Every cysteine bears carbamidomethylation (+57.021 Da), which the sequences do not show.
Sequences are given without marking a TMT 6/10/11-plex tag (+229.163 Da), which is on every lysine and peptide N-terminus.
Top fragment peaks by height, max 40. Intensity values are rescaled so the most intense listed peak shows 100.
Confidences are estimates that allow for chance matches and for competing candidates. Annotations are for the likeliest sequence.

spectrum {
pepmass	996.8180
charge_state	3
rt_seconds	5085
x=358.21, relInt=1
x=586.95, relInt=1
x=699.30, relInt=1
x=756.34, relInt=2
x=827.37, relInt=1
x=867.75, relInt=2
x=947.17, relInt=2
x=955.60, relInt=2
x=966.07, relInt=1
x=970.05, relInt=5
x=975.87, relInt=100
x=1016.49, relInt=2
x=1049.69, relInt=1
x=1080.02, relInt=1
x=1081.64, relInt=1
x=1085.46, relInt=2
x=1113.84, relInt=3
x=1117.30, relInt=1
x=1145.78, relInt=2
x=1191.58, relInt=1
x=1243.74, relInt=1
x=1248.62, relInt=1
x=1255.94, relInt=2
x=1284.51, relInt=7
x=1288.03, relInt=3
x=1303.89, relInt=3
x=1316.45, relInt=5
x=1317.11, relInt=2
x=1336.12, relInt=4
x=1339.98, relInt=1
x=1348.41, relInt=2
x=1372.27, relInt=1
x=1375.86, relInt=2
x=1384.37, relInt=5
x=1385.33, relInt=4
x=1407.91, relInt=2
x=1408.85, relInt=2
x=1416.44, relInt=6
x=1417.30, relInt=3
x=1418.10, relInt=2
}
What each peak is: y28++ at 1288.03, y29++ at 1316.45, b27++ at 1336.12, b29++ at 1407.91
Putative peptide: QGPSGSSGERGPP(ox)GPM(ox)GPPGLAGPPGESGR (20%); QGPSGSSGERGP(ox)P(ox)GPMGPPGLAGPPGESGR (5%); QGPSGSSGERGPP(ox)GP(ox)MGPPGLAGPPGESGR (5%)
Measured neutral mass: 2987.432 Da

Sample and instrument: This sample is of Mus musculus origin. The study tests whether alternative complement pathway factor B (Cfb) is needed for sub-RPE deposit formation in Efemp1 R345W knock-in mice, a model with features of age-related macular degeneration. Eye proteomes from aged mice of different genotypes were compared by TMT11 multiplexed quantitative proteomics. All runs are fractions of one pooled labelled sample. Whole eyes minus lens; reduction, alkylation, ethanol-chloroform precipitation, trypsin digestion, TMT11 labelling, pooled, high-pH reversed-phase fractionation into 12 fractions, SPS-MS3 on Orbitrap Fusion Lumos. The protein sample was treated with trypsin for digestion. Acquired on Orbitrap Fusion Lumos with CID. Low-resolution MS/MS; allow 0.5 m/z on fragment masses.